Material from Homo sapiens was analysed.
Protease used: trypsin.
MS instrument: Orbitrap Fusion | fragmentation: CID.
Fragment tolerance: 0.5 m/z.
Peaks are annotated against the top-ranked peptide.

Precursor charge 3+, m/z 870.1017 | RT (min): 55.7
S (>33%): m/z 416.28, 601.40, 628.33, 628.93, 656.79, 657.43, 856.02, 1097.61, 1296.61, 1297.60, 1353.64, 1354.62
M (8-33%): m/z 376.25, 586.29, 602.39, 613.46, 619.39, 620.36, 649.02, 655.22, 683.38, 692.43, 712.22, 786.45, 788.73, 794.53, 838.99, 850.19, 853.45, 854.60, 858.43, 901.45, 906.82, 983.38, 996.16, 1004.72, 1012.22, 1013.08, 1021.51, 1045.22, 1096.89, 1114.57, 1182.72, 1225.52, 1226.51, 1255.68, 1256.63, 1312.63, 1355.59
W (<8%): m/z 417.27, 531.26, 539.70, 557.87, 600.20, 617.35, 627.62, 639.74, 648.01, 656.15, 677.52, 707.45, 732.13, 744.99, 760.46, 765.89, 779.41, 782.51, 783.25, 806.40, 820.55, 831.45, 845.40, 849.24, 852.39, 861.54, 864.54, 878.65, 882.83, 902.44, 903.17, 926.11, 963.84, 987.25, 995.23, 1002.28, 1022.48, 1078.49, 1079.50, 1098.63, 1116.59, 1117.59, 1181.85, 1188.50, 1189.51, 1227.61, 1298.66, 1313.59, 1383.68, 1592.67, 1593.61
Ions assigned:
  376.25 y1 +K(+229.16)
  601.40 y4 +PGA
  786.45 y6 +GQ
  901.45 y7 +D
  1255.68 y11
  628.33 y11++
  1312.63 y12 +G
  656.79 y12++
  1383.68 y13 +A
  692.43 y13++
  765.89 y14++ +F
  794.53 y15++ +G
  878.65 y17++ +PA
  906.82 y18++ +G
  1012.22 y20++ +PP(+15.99)
  1096.89 y22++ +P(+15.99)G
  416.28 b2 +(+229.16)-GE
  586.29 b4 +P(+15.99)G
  683.38 b5 +P
  853.45 b7 +P(+15.99)G
  1021.51 b9 +PA
  1078.49 b10 +G
  1225.52 b11 +F
  613.46 b11++
  1296.61 b12 +A
  649.02 b12++
  1353.64 b13 +G
  677.52 b13++
  1004.72 b20++
  845.40 b17-H2O++
  417.27 b2 iso1
  602.39 y4 iso1
  902.44 y7 iso1
  1022.48 b9 iso1
  1079.50 b10 iso1
  1226.51 b11 iso1
  1256.63 y11 iso1
  1297.60 b12 iso1
  1313.59 y12 iso1
  1354.62 b13 iso1
Suggested sequence: (+229.16)-GEP(+15.99)GPP(+15.99)GPAGFAGP(+15.99)P(+15.99)GADGQPGAK(+229.16)
Confidence: 70%
Close rivals: other (prob. 30%)